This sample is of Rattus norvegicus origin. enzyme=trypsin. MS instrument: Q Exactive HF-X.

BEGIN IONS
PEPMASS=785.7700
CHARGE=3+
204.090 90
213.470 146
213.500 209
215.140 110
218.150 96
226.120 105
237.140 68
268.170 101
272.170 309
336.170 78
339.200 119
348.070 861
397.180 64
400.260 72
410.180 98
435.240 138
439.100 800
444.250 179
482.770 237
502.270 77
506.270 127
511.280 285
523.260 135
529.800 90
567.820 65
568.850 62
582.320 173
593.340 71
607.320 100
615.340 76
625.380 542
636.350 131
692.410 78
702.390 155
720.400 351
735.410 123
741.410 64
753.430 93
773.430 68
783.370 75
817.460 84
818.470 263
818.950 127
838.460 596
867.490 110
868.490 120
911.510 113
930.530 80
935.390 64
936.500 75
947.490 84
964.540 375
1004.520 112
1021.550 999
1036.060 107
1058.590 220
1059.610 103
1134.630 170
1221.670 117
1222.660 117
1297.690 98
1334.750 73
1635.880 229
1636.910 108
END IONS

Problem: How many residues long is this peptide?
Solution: Length: 21 residues.

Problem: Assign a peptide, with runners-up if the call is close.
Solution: ITAPTHVPLQYIGPNQPQKPR (prob. 99%)

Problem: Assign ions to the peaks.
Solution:
215.14,b2
268.17,b3-H2O
272.17,y2
339.20,int(PLQ)
397.18,int(GPNQ)
400.26,y3
482.77,y8++
511.28,y9++
529.80,b10++
567.82,y10++
625.38,y5
692.41,a7
702.39,b7-H2O
720.40,b7
753.43,y6
817.46,b8
867.49,y7
868.49,y7 iso1
930.53,b9
936.50,y16++
947.49,y8-NH3
964.54,y8
1004.52,y9-NH3
1021.55,y9
1058.59,b10
1134.63,y10
1221.67,b11
1297.69,y11
1334.75,b12
1635.88,y14